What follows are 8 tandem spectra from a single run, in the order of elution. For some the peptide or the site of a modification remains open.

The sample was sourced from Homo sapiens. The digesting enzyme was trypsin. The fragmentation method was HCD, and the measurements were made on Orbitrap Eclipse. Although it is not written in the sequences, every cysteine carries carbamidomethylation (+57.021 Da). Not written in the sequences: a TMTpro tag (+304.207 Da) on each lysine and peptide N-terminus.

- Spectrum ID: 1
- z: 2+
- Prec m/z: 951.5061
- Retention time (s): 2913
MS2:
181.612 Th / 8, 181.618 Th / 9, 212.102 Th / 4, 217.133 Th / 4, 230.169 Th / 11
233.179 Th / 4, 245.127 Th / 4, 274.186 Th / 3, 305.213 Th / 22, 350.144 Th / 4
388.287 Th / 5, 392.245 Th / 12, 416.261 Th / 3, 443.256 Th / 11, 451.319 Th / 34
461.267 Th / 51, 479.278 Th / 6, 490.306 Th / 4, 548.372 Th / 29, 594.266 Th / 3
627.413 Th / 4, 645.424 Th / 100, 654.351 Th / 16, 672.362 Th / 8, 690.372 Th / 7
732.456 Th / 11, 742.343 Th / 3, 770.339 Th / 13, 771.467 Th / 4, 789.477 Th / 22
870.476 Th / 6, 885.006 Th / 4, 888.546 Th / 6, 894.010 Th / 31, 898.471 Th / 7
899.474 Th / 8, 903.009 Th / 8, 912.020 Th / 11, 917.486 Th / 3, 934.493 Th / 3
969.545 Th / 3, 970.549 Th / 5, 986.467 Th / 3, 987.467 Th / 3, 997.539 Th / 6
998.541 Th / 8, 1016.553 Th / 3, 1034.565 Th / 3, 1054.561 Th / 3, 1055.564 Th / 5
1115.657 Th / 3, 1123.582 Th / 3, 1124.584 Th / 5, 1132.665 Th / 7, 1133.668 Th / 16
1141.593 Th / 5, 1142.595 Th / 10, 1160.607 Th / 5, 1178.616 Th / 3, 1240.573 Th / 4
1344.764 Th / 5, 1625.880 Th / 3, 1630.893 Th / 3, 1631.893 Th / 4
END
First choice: SS[Phospho]PNPFVGSPPK
Match probability: 99%
Next best: none
Theoretical neutral mass: 1900.9945 Da; Explained intensity: 54%
Peak annotations:
ion	m/z
y1	451.319
y2	548.372
y3	645.424
y4	732.456
y5	789.477
y6	888.546
y8	1132.665
b1	392.245
b4	770.339
y3-18	627.413
y5-18	771.467
b2-98	461.267
b4-98	672.362
a4	742.343
int PN	212.102
int PF-28	217.133
int PF	245.127
tag ion	305.213

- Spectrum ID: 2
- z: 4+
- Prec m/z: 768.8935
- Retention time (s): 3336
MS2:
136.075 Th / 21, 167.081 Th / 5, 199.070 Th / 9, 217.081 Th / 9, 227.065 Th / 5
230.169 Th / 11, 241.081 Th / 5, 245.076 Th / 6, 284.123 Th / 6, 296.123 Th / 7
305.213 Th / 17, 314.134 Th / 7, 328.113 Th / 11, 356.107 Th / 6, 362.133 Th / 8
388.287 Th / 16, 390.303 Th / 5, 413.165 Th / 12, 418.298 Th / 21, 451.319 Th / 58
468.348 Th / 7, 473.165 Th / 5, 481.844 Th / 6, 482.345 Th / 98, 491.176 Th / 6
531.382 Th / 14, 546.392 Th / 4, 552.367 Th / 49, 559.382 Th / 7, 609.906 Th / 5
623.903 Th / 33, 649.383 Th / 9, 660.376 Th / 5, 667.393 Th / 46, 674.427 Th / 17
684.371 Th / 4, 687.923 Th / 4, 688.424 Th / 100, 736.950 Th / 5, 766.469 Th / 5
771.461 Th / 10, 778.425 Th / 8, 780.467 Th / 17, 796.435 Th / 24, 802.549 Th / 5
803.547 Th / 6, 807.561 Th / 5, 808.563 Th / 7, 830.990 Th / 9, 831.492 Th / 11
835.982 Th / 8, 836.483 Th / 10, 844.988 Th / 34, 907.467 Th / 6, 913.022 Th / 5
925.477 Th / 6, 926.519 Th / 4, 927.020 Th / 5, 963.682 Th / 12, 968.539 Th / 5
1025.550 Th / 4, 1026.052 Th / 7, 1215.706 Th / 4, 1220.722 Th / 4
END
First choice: LLKPGEEPSEYT[Phospho]DEEDTK
Match probability: 75%
Next best: LLKPGEEPS[Phospho]EYTDEEDTK [15%]; LLKPGEEPSEY[Phospho]TDEEDTK [5%]
Localization is not certain.
Peak annotations under the best match:
ion	m/z
y1	451.319
y2	552.367
y3	667.393
y4	796.435
y5	925.477
b1	418.298
b2	531.382
b3	963.682
b3^2	482.345
b5^2	559.382
b6^2	623.903
b7^2	688.424
b8^2	736.950
b9^2	780.467
b10^2	844.988
b11^2	926.519
y3-18	649.383
y4-18	778.425
y5-18	907.467
b9-18^2	771.461
b10-18^2	835.982
b13-98^2	1025.550
a1	390.303
int SE-18	199.070
int SE	217.081
int DE-18	227.065
int DE	245.076
int PGE	284.123
int EPS-18	296.123
int EPS	314.134
int PGEE	413.165
int LK	546.392
immonium Y	136.075
tag ion	305.213
b10-18^2 M+1	836.483
b11^2 M+1	927.020
b13-98^2 M+1	1026.052

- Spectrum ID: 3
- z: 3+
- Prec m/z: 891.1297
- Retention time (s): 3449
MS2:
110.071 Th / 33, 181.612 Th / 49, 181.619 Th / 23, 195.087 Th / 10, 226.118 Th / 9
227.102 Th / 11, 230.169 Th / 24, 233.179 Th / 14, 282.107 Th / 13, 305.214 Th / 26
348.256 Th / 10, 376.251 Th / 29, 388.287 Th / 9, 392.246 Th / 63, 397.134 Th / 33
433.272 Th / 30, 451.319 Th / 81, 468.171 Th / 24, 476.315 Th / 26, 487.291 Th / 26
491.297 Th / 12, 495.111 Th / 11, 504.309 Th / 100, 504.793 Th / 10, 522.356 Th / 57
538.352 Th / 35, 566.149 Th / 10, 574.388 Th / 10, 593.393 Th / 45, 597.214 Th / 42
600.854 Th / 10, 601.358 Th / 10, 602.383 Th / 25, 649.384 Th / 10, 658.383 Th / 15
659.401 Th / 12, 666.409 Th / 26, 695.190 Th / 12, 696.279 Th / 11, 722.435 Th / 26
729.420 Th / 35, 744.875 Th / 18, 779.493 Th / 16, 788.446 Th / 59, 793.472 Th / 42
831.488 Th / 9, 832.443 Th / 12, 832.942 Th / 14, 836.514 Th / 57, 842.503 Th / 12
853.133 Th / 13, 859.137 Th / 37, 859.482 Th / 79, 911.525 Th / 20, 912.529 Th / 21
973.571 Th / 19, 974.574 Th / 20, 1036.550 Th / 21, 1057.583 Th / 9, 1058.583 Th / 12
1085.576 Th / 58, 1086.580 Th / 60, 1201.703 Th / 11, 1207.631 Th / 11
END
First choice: AGAPGALS[Phospho]PSYDGGLHGLQSK
Match probability: 95%
Next best: none
Theoretical neutral mass: 2670.3664 Da; Explained intensity: 40%
Peak annotations:
ion	m/z
y1	451.319
y2	538.352
y3	666.409
y4	779.493
y5	836.514
y6	973.571
y6^2	487.291
y9^2	600.854
b1	376.251
b2	433.272
b3	504.309
b4	601.358
b5	658.383
b6	729.420
b7	842.503
y3-17	649.384
b8-98	911.525
a1	348.256
a3	476.315
int GAP	226.118
immonium H	110.071
tag ion	305.214
b8-98 M+1	912.529
y6 M+1	974.574

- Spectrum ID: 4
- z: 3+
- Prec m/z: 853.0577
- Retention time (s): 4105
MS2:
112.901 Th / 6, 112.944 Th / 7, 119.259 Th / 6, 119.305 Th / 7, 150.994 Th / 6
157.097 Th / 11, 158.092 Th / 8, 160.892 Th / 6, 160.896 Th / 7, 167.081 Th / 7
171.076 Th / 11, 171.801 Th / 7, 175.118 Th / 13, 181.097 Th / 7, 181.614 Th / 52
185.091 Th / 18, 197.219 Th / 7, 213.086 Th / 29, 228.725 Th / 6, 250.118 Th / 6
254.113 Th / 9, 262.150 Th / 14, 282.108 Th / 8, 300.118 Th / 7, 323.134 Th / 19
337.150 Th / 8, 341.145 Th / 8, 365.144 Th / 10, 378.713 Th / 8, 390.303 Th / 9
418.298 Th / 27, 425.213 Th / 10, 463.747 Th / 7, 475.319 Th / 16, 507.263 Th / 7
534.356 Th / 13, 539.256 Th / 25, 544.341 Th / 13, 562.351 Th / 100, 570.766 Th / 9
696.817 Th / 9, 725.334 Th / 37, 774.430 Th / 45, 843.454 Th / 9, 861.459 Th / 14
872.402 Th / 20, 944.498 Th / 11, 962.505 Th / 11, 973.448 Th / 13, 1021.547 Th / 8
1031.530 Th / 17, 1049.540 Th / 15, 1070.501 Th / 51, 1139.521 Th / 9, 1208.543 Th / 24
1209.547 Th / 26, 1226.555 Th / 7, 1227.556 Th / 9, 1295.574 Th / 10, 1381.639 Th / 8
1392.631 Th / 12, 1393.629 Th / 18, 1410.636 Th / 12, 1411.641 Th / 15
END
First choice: LGSPDSTSPSSS[Phospho]PTFWNYSR
Match probability: 90%
Next best: LGSPDSTSPSS[Phospho]SPTFWNYSR [5%]
Localization is not certain.
Theoretical neutral mass: 2556.1495 Da; Explained intensity: 67%
Peak annotations under the best match:
ion	m/z
y1	175.118
y2	262.150
y3	425.213
y4	539.256
y5	725.334
y6	872.402
y7	973.448
y8	1070.501
b1	418.298
b2	475.319
b3	562.351
b5	774.430
b6	861.459
b7	962.505
b8	1049.540
y1-17	158.092
y9-98	1139.521
y10-98	1226.555
y12-98	1410.636
b3-18	544.341
b6-18	843.454
b7-18	944.498
b8-18	1031.530
a1	390.303
a3	534.356
a8	1021.547
int SP-28	157.097
int SP-18	167.081
int SP	185.091
int PD	213.086
int SPD-18	282.108
int SPD	300.118
int NYS	365.144
y10-98 M+1	1227.556
y12-98 M+1	1411.641

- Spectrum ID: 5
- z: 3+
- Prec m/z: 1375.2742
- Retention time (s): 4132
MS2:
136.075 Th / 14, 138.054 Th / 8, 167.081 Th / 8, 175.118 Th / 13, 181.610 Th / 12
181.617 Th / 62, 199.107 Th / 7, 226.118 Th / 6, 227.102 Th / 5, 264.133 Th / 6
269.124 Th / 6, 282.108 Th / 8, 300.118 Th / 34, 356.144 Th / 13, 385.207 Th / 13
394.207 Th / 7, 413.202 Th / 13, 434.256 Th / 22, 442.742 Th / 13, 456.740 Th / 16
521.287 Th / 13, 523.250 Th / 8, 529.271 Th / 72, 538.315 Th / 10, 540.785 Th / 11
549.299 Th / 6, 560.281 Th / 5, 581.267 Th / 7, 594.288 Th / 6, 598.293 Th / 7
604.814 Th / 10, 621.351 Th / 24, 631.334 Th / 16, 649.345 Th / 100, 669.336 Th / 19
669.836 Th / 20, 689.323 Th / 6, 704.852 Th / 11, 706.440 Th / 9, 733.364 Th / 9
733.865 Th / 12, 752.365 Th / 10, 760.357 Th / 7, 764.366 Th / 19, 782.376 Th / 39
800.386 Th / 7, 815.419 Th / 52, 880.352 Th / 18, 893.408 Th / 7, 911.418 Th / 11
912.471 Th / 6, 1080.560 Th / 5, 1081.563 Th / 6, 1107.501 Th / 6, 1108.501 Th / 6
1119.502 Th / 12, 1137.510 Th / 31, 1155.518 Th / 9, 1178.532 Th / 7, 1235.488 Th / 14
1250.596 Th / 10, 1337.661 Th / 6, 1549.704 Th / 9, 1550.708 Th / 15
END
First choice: ESQPS[Phospho]PPAQEAGYSTLAQSYPSDLPEEPSS[Phospho]PQER
Match probability: 90%
Next best: none
Theoretical neutral mass: 4122.7945 Da; Explained intensity: 64%
Peak annotations:
ion	m/z
y1	175.118
y4	529.271
y7	880.352
y10	1235.488
b1	434.256
b2	521.287
b3	649.345
b7	1107.501
b8	1178.532
y5-98	598.293
y7-98	782.376
y8-98	911.418
y10-98	1137.510
y11-98	1250.596
y14-98	1549.704
b3-18	631.334
b5-98	815.419
b6-98	912.471
b8-98	1080.560
b10-98	1337.661
a3	621.351
int PE-28	199.107
int QP	226.118
int PE	227.102
int PSD-18	282.108
int PSD	300.118
int PEE	356.144
int PPAQ	394.207
int PSDL	413.202
int PPAQE	523.250
int PPAQEA	594.288
immonium Y	136.075
b8-98 M+1	1081.563
b7 M+1	1108.501
y14-98 M+1	1550.708

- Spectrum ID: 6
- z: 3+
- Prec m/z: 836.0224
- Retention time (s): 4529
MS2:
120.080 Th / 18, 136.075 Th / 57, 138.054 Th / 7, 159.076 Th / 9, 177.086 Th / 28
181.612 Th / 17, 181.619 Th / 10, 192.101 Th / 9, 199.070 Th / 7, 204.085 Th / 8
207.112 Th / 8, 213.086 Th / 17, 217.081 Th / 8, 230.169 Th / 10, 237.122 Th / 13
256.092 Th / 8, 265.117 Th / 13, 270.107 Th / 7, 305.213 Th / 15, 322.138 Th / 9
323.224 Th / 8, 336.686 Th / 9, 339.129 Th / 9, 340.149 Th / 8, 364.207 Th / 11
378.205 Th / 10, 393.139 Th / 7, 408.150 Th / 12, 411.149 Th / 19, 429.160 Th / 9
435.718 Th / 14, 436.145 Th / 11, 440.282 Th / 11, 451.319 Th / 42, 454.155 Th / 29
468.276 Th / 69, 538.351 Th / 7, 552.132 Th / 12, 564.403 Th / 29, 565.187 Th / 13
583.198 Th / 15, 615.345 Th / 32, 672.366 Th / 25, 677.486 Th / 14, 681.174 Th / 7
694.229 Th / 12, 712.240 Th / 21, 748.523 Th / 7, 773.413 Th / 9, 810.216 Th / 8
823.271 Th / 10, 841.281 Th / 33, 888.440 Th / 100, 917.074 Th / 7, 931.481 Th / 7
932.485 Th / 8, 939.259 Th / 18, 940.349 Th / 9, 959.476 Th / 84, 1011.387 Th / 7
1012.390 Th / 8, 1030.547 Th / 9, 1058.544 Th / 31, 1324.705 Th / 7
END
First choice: YFGTDAVPDGS[Phospho]DEEEVAYTG
Match probability: 90%
Next best: none
Theoretical neutral mass: 2505.0433 Da; Explained intensity: 56%
Peak annotations:
ion	m/z
y2	177.086
y3	340.149
b1	468.276
b2	615.345
b3	672.366
b4	773.413
b5	888.440
b6	959.476
b7	1058.544
y2-18	159.076
y3-18	322.138
a1	440.282
a6	931.481
a7	1030.547
int TD-18	199.070
int PD	213.086
int TD	217.081
int YT-28	237.122
int YT	265.117
int PDG	270.107
int PDGS[Phospho]D	552.132
int PDGS[Phospho]DE	681.174
immonium F	120.080
immonium Y	136.075
tag ion	305.213
a6 M+1	932.485

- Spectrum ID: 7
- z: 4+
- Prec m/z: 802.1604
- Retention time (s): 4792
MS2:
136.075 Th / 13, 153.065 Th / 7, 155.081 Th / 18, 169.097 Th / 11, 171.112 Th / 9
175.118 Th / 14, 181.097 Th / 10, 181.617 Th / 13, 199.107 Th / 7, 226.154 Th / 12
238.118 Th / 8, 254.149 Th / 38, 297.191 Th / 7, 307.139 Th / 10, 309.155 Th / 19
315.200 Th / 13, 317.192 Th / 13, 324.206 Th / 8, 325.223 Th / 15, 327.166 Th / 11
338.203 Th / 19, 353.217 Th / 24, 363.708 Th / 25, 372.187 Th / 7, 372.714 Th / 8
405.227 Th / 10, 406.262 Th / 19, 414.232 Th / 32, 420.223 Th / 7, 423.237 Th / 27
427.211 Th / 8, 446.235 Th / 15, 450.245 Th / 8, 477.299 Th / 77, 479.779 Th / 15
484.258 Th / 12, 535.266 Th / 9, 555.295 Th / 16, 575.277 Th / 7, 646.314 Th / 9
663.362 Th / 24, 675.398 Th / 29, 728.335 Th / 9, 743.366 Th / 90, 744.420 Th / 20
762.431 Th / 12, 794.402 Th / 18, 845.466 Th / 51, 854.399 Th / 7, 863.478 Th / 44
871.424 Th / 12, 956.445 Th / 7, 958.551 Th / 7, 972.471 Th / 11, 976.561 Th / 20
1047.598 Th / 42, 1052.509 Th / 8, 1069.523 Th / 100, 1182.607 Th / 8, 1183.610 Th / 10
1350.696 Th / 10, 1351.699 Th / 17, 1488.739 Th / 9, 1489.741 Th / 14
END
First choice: TAPTSTIAPGVVMASS[Phospho]PALPTQPAEEAAR
Match probability: 80%
Next best: TAPTSTIAPGVVMAS[Phospho]SPALPTQPAEEAAR [20%]
Localization is not certain.
Peak annotations under the best match:
ion	m/z
y1	175.118
y3	317.192
y4	446.235
y5	575.277
y6	646.314
y7	743.366
y7^2	372.187
y8	871.424
y9	972.471
y10	1069.523
y10^2	535.266
y11	1182.607
y13	1350.696
b1	406.262
b2	477.299
b4	675.398
b5	762.431
b6	863.478
b7	976.561
b8	1047.598
y8-17	854.399
y8-18^2	427.211
y28-98^2	1351.699
b5-18	744.420
b6-18	845.466
b7-18	958.551
int PG	155.081
int AP	169.097
int PT-28	171.112
int PT-18	181.097
int PT	199.107
int PGV	254.149
int PTQ-18	309.155
int PTQ	327.166
int PGVV	353.217
int PGVVM	484.258
int PGVVMA	555.295
y11 M+1	1183.610

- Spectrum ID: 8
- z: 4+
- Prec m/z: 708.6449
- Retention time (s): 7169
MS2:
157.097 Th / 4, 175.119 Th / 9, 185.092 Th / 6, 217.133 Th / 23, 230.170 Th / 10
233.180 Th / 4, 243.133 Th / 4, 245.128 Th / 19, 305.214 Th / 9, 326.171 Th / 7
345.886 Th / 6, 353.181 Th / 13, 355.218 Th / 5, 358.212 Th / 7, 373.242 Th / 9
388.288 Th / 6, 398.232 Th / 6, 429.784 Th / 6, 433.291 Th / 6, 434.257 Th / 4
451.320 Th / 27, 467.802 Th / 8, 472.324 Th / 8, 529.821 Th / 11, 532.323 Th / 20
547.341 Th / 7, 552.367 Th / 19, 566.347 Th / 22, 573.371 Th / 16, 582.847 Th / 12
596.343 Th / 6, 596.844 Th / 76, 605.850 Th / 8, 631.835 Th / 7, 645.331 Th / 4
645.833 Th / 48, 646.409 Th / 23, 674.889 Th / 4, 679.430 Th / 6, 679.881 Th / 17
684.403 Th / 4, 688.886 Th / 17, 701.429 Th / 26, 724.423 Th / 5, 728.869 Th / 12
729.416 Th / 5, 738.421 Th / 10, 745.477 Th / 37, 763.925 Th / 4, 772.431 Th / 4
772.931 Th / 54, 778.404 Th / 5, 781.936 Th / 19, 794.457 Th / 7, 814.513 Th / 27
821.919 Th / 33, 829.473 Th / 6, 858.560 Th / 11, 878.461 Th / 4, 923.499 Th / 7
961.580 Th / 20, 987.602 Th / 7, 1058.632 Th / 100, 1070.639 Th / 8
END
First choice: QKS[Phospho]EEPSVSIPFLQTALLR
Match probability: 99%
Next best: none
Theoretical neutral mass: 2830.5491 Da; Explained intensity: 58%
Peak annotations:
ion	m/z
y1	175.119
y4	472.324
y5	573.371
y6	701.429
y7	814.513
y8	961.580
y9	1058.632
y9^2	529.821
b2^2	433.291
b5^2	645.833
y6-17	684.403
b3-98^2	467.802
b4-98^2	532.323
b5-98^2	596.844
b7-98^2	688.886
b7-18^2	728.869
b8-98^2	738.421
b8-18^2	778.404
b9-98^2	781.936
b9-18^2	821.919
b10-18^2	878.461
int PS-28	157.097
int PS	185.092
int PF-28	217.133
int PF	245.128
int IPF	358.212
tag ion	305.214